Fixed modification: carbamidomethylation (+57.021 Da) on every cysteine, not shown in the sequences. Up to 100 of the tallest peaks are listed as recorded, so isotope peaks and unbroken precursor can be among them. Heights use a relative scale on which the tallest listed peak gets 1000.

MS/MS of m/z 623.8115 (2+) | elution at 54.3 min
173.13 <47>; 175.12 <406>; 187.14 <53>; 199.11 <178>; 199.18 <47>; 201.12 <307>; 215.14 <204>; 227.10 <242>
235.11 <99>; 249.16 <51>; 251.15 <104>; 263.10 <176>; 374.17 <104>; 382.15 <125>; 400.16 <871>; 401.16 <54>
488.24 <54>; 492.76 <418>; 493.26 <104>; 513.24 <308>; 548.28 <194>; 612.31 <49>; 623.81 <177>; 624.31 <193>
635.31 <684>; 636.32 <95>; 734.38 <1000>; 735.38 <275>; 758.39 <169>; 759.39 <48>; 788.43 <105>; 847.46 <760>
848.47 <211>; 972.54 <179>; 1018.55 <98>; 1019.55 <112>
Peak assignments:
175.12 → y1
488.24 → y4
635.31 → y5
734.38 → y6
847.46 → y7
492.76 → y8++
263.10 → b2
400.16 → b3
513.24 → b4
612.31 → b5
382.15 → b3-H2O
235.11 → a2
623.81 → parent++
199.11 → int(PE-CO)
227.10 → int(PE)
251.15 → int(HL)
401.16 → b3 13C
493.26 → y8++ 13C
624.31 → parent++ 13C
636.32 → y5 13C
735.38 → y6 13C
848.47 → y7 13C
Interpretation: DFHLVFSPER
Assignment confidence: 90%
Other contenders: nothing close
Modified residues: none
Chemical formula: C58H83N15O16
Theoretical neutral mass: 1245.6142 Da
Precursor error: -4.6 ppm
Share of listed intensity explained: 79%
Backbone bonds with an ion: 6 of 9
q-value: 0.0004
Order taken from the database: D1-F2, S7-E9

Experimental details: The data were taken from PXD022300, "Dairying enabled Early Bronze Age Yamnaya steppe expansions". Protease: trypsin. Instrument: Q Exactive HF.